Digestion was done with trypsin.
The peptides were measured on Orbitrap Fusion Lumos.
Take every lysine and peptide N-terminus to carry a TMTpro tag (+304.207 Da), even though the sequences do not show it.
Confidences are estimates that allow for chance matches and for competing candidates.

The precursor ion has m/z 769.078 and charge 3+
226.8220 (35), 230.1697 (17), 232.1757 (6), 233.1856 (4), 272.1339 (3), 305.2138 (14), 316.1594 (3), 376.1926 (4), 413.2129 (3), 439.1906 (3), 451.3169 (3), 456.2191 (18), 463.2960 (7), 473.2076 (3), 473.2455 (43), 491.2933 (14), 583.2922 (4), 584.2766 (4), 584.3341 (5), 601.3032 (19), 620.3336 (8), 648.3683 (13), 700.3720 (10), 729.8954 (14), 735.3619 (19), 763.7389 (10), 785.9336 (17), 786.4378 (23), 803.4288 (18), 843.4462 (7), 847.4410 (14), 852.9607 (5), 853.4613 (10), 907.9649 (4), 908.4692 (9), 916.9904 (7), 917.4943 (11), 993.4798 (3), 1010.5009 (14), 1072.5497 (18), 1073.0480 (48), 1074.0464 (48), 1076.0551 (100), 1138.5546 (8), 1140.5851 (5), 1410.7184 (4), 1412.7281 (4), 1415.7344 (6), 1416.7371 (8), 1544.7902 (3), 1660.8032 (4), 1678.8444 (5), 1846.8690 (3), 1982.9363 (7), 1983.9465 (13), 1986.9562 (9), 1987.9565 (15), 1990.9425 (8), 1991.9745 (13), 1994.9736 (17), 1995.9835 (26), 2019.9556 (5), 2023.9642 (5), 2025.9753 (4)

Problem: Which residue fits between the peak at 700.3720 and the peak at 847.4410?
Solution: The gap comes to 147.0690. The residue that fits is phenylalanine (F), residue mass 147.0684.

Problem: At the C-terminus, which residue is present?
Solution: Arginine, written R.

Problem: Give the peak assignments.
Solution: 376.1926: y3 +SNR, 473.2455: y4 +P, 601.3032: y5 +Q, 700.3720: y6 +V, 847.4410: y7 +F, 1010.5009: y8 +Y, 1138.5546: y9 +Q, 785.9336: y10++ +K, 843.4462: y11++ +D, 907.9649: y12++ +E, 491.2933: b1 +W, 620.3336: b2 +E, 735.3619: b3 +D, 584.3341: b4++ +K, 648.3683: b5++ +Q, 729.8954: b6++ +Y, 803.4288: b7++ +F, 852.9607: b8++ +V, 916.9904: b9++ +Q, 272.1339: y2-NH3, 456.2191: y4-NH3, 583.2922: y5-H2O, 584.2766: y5-NH3, 993.4798: y8-NH3, 463.2960: a1, 305.2138: whole tag, 786.4378: y10++ 13C, 853.4613: b8++ 13C, 908.4692: y12++ 13C, 917.4943: b9++ 13C

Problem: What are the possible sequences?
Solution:
1. WEDKQYFVQPSNR, probability 99%

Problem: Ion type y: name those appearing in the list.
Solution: y3, y4, y5, y6, y7, y8, y9, y10, y11 and y12.

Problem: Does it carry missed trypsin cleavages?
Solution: Count: 1. Location: after K4.

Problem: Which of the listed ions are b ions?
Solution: b1, b2, b3, b4, b5, b6, b7, b8 and b9.